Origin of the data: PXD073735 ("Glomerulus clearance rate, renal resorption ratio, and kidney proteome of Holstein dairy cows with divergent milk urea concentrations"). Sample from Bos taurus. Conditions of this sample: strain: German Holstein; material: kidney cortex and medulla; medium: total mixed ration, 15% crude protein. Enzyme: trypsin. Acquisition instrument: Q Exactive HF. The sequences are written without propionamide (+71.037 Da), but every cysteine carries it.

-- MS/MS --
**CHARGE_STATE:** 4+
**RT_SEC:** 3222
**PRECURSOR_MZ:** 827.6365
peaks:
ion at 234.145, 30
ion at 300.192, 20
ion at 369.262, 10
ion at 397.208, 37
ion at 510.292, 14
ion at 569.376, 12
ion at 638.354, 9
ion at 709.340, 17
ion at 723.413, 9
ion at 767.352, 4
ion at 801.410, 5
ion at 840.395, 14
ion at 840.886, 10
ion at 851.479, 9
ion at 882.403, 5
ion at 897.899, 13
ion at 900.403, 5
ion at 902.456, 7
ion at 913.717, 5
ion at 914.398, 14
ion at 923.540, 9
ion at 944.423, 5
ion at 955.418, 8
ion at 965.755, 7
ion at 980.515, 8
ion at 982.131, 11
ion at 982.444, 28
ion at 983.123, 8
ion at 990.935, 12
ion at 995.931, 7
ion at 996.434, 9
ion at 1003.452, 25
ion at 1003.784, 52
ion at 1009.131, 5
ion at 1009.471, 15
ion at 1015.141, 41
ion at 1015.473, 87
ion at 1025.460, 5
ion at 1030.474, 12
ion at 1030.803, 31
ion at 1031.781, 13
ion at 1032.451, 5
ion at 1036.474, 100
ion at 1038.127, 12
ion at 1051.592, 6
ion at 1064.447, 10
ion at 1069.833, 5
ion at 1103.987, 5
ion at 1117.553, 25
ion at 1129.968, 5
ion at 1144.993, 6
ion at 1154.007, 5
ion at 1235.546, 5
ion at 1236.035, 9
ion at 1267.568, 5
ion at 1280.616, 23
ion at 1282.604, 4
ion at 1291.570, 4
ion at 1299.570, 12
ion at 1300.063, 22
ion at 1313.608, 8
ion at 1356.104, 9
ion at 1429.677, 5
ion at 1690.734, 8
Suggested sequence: TVVIRPQEQEM[Oxidation]ADDFDHYTNTYQIYSK (prob. 0.99)
Modifications: oxidation on M11
Chemical formula: C145H215N37O50S
Theoretical neutral mass: 3306.5139 Da
Cleavages seen: 20 of 26
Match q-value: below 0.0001
Precursor neutral mass: 3306.517 Da
Residues whose order the peaks leave open: T1-V2, P6-E8, F15-D16, T19-N20, S26-K27
What each peak is:
y2: 234.15
b3: 300.19
int. VIR: 369.26
y3: 397.21
y4: 510.29
b5: 569.38
y5: 638.35
y11(2+): 709.34
y6: 801.41
y13(2+): 840.40
y14(2+): 897.90
y7: 902.46
y22(3+): 913.72
b8: 923.54
y15(2+): 955.42
y23(3+): 965.76
y16(2+): 990.94
y24(3+): 1003.45
y24(3+) M+1: 1003.78
b25(3+): 1025.46
y17-CH4SO(2+): 1032.45
y25(3+): 1036.47
b9: 1051.59
y17(2+): 1064.45
y9: 1117.55
y10: 1280.62